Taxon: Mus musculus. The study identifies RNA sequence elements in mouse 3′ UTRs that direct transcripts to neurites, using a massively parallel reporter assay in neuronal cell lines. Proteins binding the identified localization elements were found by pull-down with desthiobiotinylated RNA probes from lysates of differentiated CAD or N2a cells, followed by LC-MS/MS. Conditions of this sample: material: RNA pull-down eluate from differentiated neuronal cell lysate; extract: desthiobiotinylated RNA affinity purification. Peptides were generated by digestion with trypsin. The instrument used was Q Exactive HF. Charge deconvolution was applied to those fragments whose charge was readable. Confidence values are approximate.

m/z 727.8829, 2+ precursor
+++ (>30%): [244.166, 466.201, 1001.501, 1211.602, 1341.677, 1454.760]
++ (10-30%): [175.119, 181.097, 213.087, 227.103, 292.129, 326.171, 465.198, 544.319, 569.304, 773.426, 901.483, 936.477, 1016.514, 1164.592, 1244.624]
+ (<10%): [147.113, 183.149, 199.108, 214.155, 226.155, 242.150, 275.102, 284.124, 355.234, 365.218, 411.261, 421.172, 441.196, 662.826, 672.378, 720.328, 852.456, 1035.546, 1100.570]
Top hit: LPDLDQTQGALQR
Confidence: 0.99
PTMs: none; Formula: C61H103N19O22; Theoretical neutral mass: 1453.7525 Da; Precursor mass error: -0.9 ppm; Explained intensity: 43%; Bond coverage: 9 of 12; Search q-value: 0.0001; Observed mass: 1453.751 Da; Order not fixed by the main ion series: G9-Q12
Fragment ions: y1 at 175.119, a2 at 183.149, GAL internal at 242.150, b3 at 326.171, PDLD internal at 441.196, y5 at 544.319, y12-NH3++ at 662.826, y6 at 672.378, y7 at 773.426, y8 at 901.483, y9 at 1016.514, y11 at 1244.624, y12 at 1341.677, precursor at 1454.760